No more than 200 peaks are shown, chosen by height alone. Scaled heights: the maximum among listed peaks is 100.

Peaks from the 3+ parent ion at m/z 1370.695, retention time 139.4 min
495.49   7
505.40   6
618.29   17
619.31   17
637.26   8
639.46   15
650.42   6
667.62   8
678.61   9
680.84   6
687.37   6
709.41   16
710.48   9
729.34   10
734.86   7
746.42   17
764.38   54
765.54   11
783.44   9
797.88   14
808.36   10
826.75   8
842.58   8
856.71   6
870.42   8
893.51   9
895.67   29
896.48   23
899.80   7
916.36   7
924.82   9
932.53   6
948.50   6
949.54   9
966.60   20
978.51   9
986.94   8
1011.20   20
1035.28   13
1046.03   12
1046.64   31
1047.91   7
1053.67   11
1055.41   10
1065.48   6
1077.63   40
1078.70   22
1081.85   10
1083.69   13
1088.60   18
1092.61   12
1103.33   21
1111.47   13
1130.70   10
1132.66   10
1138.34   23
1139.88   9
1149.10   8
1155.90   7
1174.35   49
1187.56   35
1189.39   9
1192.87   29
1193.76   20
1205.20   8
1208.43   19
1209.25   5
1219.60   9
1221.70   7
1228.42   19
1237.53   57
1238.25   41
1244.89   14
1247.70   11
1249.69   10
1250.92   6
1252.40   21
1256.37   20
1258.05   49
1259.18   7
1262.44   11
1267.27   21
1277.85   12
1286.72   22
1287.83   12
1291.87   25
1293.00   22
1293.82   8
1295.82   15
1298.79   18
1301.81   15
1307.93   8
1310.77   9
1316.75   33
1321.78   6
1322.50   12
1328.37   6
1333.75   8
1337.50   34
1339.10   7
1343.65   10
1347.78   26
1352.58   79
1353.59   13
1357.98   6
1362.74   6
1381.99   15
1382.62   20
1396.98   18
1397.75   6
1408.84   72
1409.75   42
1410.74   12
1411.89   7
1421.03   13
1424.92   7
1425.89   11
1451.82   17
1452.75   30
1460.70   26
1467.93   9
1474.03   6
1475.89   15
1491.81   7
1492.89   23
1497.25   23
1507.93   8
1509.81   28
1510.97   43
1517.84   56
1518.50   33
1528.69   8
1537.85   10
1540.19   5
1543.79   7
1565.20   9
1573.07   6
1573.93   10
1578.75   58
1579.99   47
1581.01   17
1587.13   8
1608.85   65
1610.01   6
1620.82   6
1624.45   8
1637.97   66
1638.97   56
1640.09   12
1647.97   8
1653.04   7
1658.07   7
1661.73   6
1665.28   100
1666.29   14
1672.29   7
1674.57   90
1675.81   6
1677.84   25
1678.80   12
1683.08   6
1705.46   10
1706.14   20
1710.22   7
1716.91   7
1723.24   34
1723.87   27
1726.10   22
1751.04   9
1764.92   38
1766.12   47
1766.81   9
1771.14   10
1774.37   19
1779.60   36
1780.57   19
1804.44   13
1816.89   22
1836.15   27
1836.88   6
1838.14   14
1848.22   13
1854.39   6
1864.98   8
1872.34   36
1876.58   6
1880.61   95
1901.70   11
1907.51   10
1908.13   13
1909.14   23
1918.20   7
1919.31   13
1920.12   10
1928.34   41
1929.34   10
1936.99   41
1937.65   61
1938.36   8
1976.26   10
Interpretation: THLSDLDIANQSTLQPIKDIAASVGISEDALEPYGHYK [99%]
Chemical formula: C181H285N47O62
Share of listed intensity explained: 26%
Cleavages seen: 19 of 37
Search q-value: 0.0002
Source protein: Formate--tetrahydrofolate ligase (fhs, A6QHR5)
Organism: Staphylococcus aureus
Precursor neutral mass: 4109.063 Da
Order not fixed by the main ion series: H2-D7, N10-Q11, S12-T13, P16-K18, I20-A21, G25-I26, E28-D29, A30-L31, P33-K38
Labelled peaks: y6 at 764.38, y6 M+1 at 765.54, y7 at 893.51, b8 at 895.67, b9-H2O at 948.50, b9 at 966.60, b19++ at 1046.03, y9 at 1077.63, y9 M+1 at 1078.70, b21++ at 1138.34, y23++ at 1237.53, y11 at 1321.78, y37+++ at 1337.50, y25++ at 1357.98, y12 at 1408.84, y12 M+1 at 1409.75, y27++ at 1451.82, b14-H2O at 1491.81, b14 at 1509.81, y29++ at 1573.07, y14 at 1578.75, b15-NH3 at 1620.82, b15 at 1637.97, b15 M+1 at 1638.97, y31++ at 1665.28, y15 at 1677.84, y15 M+1 at 1678.80, b16-H2O at 1716.91, y16 at 1764.92, y16 M+1 at 1766.12, y17 at 1836.15, b18 at 1976.26

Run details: The sample was obtained from Staphylococcus aureus subsp. aureus str. Newman. Proteins were cut into peptides with trypsin. Method used for fragmentation: CID. Low-resolution MS/MS; allow 0.5 m/z on fragment masses.